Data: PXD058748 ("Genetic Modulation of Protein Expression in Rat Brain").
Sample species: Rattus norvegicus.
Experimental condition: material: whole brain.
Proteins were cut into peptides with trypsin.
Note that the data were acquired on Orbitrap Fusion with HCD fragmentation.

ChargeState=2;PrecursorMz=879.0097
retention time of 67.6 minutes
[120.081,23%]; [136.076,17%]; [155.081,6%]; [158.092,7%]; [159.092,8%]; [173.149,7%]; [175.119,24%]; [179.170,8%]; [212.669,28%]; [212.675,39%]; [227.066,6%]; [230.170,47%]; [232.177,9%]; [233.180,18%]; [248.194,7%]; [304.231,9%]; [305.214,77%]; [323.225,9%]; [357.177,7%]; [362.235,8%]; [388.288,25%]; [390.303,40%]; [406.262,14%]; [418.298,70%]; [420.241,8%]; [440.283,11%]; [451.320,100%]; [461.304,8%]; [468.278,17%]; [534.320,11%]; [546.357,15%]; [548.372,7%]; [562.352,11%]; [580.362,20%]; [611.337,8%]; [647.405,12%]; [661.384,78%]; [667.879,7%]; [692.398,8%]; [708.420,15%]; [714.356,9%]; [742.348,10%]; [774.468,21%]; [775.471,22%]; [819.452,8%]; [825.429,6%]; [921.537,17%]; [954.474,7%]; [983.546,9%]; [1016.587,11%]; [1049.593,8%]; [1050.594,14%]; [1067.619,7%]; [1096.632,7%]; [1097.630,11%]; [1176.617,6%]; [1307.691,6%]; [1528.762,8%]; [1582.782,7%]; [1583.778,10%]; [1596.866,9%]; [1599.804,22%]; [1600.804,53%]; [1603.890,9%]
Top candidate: (tmtpro)-LQDLFQQEK(tmtpro)
Assignment confidence: secure
Molecular formula: C67[13C]14H131N15[15N]4O23
Theoretical neutral mass: 1756.0016 Da
Error: +1.8 ppm
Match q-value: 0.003
Source protein: 1-phosphatidylinositol 3-phosphate 5-kinase (Pikfyve, A0A8I5YBG1)
Position in protein: 1539-1547
Measured neutral mass: 1756.005 Da
Fragment ions:
120.081: Imm-F
305.214: intact tag
357.177: int(QDL)
390.303: a1
418.298: b1
451.320: y1
546.357: b2
562.352: y2-18
580.362: y2
661.384: b3
708.420: y3
774.468: b4
819.452: y4-17
921.537: b5
983.546: y5
1049.593: b6
1096.632: y6